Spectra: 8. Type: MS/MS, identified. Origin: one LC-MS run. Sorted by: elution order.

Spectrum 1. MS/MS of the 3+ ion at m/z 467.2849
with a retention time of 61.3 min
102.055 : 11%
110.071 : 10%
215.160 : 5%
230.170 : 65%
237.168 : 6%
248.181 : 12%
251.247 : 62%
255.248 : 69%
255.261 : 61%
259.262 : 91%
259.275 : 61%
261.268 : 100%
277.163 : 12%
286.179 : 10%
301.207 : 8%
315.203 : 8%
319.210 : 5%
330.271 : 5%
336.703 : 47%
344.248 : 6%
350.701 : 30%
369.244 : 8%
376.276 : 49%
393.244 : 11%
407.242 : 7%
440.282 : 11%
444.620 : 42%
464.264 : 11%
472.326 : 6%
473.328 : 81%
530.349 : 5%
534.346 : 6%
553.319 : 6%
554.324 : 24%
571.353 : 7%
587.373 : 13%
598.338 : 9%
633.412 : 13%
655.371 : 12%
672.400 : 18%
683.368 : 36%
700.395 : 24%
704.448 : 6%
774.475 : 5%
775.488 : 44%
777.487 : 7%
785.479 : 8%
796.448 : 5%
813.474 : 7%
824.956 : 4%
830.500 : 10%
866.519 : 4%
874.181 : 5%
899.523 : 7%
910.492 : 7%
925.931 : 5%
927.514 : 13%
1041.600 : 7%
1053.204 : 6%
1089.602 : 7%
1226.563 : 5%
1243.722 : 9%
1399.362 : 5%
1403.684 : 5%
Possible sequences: {"[TMT6plex]-RANELNPK[TMT6plex]": 0.99}
Modified residues: a TMT 6/10/11-plex tag on the N-terminus and a TMT 6/10/11-plex tag on K8
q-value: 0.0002
Observed mass: 1398.833 Da
Assigned peaks: E immonium = 102.055, cleaved tag = 230.170, y2^2 = 237.168, b3^2 = 286.179, b4^2 = 350.701, y1 = 376.276, b5^2 = 407.242, b2-NH3 = 440.282, b6^2 = 464.264, y2 = 473.328, b3-NH3 = 554.324, b3 = 571.353, y3 = 587.373, a4 = 672.400, b4-NH3 = 683.368, b4 = 700.395, a5 = 785.479, b5-NH3 = 796.448, b5 = 813.474, a6 = 899.523, b6-NH3 = 910.492, b6 = 927.514

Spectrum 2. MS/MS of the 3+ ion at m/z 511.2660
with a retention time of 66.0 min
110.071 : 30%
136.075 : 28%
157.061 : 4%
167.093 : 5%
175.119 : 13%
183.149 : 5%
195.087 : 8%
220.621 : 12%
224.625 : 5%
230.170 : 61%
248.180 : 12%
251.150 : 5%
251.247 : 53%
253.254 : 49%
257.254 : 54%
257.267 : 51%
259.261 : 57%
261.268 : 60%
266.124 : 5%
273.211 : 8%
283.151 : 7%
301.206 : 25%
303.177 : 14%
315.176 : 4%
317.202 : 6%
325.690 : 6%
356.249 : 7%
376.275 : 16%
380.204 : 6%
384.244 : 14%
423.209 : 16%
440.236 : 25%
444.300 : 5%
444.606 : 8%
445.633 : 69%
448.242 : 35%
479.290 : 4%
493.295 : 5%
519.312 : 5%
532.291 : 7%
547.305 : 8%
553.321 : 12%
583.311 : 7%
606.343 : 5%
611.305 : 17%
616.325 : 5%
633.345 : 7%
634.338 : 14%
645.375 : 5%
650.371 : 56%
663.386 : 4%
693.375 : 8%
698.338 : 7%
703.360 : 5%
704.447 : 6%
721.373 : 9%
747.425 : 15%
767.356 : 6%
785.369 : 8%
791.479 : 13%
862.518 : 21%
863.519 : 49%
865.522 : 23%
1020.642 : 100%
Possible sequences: {"[TMT6plex]-AM[Oxidation]YSSPPIHGAR": 0.99}
Modified residues: a TMT 6/10/11-plex tag on the N-terminus and oxidation on M2
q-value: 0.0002
Protein: Aspartate aminotransferase (MGAL_10B071831, A0A8B6G9A0)
Observed mass: 1530.776 Da
Assigned peaks: H immonium = 110.071, Y immonium = 136.075, y1 = 175.119, y4^2 = 220.621, cleaved tag = 230.170, int HGA = 266.124, a1 = 273.211, b1 = 301.206, y3 = 303.177, y6^2 = 325.690, b2-CH4SO = 384.244, y4-NH3 = 423.209, y4 = 440.236, b2 = 448.242, b3-CH4SO = 547.305, y5 = 553.321, a3 = 583.311, b3 = 611.305, y6-NH3 = 633.345, b4-CH4SO = 634.338, y6 = 650.371, b4 = 698.338, b5-CH4SO = 721.373, y7 = 747.425, b5-H2O = 767.356, b5 = 785.369

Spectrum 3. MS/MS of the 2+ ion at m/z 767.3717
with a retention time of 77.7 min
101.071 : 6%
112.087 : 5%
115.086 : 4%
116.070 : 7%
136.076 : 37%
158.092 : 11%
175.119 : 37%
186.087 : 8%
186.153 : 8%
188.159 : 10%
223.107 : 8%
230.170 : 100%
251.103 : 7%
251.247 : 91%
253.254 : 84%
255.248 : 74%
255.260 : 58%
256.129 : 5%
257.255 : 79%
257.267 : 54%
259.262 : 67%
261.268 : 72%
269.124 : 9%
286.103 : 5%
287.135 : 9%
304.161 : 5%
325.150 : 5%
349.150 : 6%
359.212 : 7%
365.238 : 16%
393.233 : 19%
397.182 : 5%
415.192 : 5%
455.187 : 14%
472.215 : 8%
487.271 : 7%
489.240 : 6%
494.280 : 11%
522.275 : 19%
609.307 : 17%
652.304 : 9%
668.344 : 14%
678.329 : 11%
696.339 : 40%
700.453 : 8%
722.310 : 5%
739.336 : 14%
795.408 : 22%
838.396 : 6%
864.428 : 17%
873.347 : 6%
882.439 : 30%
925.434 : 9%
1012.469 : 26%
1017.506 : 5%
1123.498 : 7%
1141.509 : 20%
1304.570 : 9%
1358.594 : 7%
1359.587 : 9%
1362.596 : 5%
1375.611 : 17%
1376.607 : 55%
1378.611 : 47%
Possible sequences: {"[TMT6plex]-YESSVSYGQER": 0.99}
Modified residues: a TMT 6/10/11-plex tag on the N-terminus
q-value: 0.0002
Protein: VWFD domain-containing protein (MGAL_10B092382A, A0A8B6HNF8)
Observed mass: 1532.729 Da
Assigned peaks: Q immonium = 101.071, R-NH3 immonium = 112.087, Y immonium = 136.076, y1-NH3 = 158.092, y1 = 175.119, cleaved tag = 230.170, y2-NH3 = 287.135, y2 = 304.161, int YGQ = 349.150, a1 = 365.238, b1 = 393.233, y3-NH3 = 415.192, y4-NH3 = 472.215, y4 = 489.240, a2 = 494.280, b2 = 522.275, b3 = 609.307, y5 = 652.304, a4 = 668.344, b4-H2O = 678.329, b4 = 696.339, y6-NH3 = 722.310, y6 = 739.336, b5 = 795.408, y7 = 838.396, b6-H2O = 864.428, b6 = 882.439, y8 = 925.434, y9 = 1012.469, y10-H2O = 1123.498, y10 = 1141.509

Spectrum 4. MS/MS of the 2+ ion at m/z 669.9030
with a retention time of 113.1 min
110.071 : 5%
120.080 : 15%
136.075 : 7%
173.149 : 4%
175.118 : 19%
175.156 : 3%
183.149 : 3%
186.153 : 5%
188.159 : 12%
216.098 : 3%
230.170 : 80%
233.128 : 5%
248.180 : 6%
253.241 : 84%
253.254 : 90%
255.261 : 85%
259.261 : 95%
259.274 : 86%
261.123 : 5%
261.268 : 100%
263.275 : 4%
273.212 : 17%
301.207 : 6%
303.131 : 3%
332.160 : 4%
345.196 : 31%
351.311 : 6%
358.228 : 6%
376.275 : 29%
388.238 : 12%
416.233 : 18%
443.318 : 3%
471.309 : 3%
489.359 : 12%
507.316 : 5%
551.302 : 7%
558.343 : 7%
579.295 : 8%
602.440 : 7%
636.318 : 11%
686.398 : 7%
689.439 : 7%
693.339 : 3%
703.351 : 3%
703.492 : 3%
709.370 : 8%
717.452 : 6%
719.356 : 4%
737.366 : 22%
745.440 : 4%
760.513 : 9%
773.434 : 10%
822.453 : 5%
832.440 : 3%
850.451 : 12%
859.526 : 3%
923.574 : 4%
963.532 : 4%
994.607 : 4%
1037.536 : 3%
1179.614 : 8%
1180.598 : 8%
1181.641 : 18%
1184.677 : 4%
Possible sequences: {"[TMT6plex]-DAYGTLLK[TMT6plex]": 0.99}
Modified residues: a TMT 6/10/11-plex tag on the N-terminus and a TMT 6/10/11-plex tag on K8
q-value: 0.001
Protein: DnaJ homolog subfamily C member 4 (MGAL_10B049300, A0A8B6DVB2)
Observed mass: 1337.791 Da
Assigned peaks: Y immonium = 136.075, cleaved tag = 230.170, b1 = 345.196, y1 = 376.275, a2 = 388.238, b2 = 416.233, y2 = 489.359, a3 = 551.302, b3 = 579.295, y3 = 602.440, b4 = 636.318, y4 = 703.492, a5 = 709.370, b5-H2O = 719.356, b5 = 737.366, y5 = 760.513, a6 = 822.453, b6-H2O = 832.440, b6 = 850.451, y6 = 923.574, b7 = 963.532, y7 = 994.607

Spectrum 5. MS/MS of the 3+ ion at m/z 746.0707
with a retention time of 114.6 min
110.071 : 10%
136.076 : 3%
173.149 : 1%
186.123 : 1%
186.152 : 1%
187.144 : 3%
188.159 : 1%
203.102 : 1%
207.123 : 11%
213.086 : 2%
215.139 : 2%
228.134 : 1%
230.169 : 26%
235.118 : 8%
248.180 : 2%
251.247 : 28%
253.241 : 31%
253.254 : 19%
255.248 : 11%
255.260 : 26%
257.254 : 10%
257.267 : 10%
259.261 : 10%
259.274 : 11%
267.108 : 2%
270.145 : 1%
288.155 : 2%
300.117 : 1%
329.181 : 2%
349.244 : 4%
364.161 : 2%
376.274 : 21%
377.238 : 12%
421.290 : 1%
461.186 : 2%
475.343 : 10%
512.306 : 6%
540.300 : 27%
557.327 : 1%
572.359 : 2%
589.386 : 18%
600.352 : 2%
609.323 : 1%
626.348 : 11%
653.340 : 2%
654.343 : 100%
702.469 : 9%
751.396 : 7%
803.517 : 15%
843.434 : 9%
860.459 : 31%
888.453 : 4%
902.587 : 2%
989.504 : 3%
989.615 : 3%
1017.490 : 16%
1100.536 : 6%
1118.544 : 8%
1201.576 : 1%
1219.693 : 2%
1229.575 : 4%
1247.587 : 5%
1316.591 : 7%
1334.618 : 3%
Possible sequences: {"[TMT6plex]-FYNPHETESVTLNVK[TMT6plex]": 0.99}
Modified residues: a TMT 6/10/11-plex tag on the N-terminus and a TMT 6/10/11-plex tag on K15
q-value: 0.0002
Protein: Obscurin-RhoGEF (MGAL_10B050380, A0A8B6D3Z8)
Observed mass: 2235.190 Da
Assigned peaks: H immonium = 110.071, Y immonium = 136.076, int TL-CO = 187.144, int PH-CO = 207.123, int TL = 215.139, int LN = 228.134, cleaved tag = 230.169, int PH = 235.118, int HE = 267.108, int SVT-H2O = 270.145, int SVT = 288.155, int TLN = 329.181, a1 = 349.244, int PHE = 364.161, y1 = 376.274, b1 = 377.238, y2 = 475.343, a2 = 512.306, b2 = 540.300, y3-NH3 = 572.359, y3 = 589.386, a3 = 626.348, b3 = 654.343, y4 = 702.469, b4 = 751.396, y5 = 803.517, a5 = 860.459, b5 = 888.453, y6 = 902.587, a6 = 989.504, y7 = 989.615, b6 = 1017.490, b7-H2O = 1100.536, b7 = 1118.544, b8-H2O = 1229.575, b8 = 1247.587, b9 = 1334.618

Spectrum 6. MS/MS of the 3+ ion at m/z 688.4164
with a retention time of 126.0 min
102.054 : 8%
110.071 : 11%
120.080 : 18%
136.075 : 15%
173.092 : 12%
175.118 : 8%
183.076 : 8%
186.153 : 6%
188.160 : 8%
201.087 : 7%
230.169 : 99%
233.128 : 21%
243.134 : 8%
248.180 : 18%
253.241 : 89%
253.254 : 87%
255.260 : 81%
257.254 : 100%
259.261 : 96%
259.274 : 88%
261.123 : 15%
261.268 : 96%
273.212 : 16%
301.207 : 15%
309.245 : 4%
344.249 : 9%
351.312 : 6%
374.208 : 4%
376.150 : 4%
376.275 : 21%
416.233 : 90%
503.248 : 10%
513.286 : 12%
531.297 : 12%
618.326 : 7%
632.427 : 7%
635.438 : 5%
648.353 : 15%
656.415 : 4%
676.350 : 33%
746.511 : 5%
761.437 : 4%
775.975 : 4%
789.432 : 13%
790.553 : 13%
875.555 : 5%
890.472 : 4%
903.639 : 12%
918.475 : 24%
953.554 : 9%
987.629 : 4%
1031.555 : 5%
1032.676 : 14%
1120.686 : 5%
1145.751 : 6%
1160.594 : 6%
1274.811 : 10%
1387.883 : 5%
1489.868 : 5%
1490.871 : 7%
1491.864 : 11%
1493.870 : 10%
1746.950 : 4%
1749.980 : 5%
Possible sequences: {"[TMT6plex]-ADPYIEIELGK[TMT6plex]K[TMT6plex]": 0.99}
Modified residues: a TMT 6/10/11-plex tag on the N-terminus, a TMT 6/10/11-plex tag on K11 and a TMT 6/10/11-plex tag on K12
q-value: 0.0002
Observed mass: 2062.227 Da
Assigned peaks: E immonium = 102.054, Y immonium = 136.075, cleaved tag = 230.169, a1 = 273.212, b1 = 301.207, int PYI = 374.208, int DPY = 376.150, y1 = 376.275, b2 = 416.233, int PYIE = 503.248, b3 = 513.286, a4 = 648.353, b4 = 676.350, a5 = 761.437, y9^2 = 775.975, b5 = 789.432, y3 = 790.553, y4 = 903.639, b6 = 918.475, b7 = 1031.555, y5 = 1032.676, y6 = 1145.751, b8 = 1160.594, y7 = 1274.811, y8 = 1387.883

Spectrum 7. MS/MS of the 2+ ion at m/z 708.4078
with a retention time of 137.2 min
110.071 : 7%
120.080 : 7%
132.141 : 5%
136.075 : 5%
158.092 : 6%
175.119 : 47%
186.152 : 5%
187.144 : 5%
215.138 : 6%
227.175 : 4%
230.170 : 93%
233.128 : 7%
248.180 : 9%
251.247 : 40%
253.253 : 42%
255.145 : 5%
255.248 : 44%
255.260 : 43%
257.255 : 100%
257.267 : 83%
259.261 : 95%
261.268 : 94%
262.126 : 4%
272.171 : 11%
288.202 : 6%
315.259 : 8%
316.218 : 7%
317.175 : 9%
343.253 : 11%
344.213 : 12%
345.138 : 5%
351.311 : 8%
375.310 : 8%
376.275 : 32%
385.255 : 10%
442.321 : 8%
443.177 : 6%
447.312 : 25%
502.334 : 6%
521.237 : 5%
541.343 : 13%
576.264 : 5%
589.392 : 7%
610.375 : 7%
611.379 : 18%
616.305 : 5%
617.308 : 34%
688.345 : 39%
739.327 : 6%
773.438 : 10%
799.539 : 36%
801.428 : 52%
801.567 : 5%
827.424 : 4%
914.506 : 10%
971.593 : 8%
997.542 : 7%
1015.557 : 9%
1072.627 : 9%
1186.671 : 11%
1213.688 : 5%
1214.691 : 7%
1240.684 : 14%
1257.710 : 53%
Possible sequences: {"[TMT6plex]-LVFPETDIPR": 0.90}
Modified residues: a TMT 6/10/11-plex tag on the N-terminus
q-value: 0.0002
Protein: 6-phosphogluconolactonase (MGAL_10B018341, A0A8B6DR60)
Observed mass: 1414.801 Da
Assigned peaks: F immonium = 120.080, y1-NH3 = 158.092, y1 = 175.119, cleaved tag = 230.170, y2-NH3 = 255.145, y2 = 272.171, a1 = 315.259, b1 = 343.253, y3 = 385.255, b2 = 442.321, b3 = 589.392, y7 = 827.424

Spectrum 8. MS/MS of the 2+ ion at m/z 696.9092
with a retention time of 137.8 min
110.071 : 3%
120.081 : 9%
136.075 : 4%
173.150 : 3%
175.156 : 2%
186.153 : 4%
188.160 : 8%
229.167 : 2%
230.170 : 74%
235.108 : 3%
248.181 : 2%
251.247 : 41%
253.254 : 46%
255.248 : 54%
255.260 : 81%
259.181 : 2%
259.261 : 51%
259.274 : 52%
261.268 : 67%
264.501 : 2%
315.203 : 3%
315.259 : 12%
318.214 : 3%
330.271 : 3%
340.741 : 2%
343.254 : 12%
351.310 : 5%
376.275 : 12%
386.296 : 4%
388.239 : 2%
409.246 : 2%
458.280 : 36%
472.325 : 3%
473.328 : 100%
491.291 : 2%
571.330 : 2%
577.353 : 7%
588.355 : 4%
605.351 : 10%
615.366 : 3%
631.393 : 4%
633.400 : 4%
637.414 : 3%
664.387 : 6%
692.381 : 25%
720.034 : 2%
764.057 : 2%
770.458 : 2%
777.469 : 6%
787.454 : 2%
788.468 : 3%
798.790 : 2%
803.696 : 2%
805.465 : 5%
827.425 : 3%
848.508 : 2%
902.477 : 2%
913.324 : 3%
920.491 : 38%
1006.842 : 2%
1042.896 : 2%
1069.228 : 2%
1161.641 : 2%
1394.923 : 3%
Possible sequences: {"[TMT6plex]-LDFSIDPK[TMT6plex]": 0.99}
Modified residues: a TMT 6/10/11-plex tag on the N-terminus and a TMT 6/10/11-plex tag on K8
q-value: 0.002
Observed mass: 1391.804 Da
Assigned peaks: F immonium = 120.081, cleaved tag = 230.170, a1 = 315.259, b1 = 343.254, y1 = 376.275, b2 = 458.280, y2 = 473.328, y3-NH3 = 571.330, a3 = 577.353, y3 = 588.355, b3 = 605.351, a4 = 664.387, b4 = 692.381, y5-H2O = 770.458, a5 = 777.469, b5-H2O = 787.454, y5 = 788.468, b5 = 805.465, b6-H2O = 902.477, b6 = 920.491

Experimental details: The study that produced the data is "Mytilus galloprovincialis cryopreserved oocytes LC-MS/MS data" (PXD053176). Organism(s): Mytilus galloprovincialis. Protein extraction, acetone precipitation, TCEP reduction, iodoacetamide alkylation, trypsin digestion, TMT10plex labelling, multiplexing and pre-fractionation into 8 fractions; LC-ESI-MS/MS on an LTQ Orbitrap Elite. Recorded for this sample: material: oocytes; multiplexed conditions: seawater control, DMSO 1.5 M, ethylene glycol 1.5 M, each cryoprotectant with flash freezing or monitored slow freezing; fraction: 5. The peptides result from digestion with trypsin. Run on LTQ Orbitrap Elite.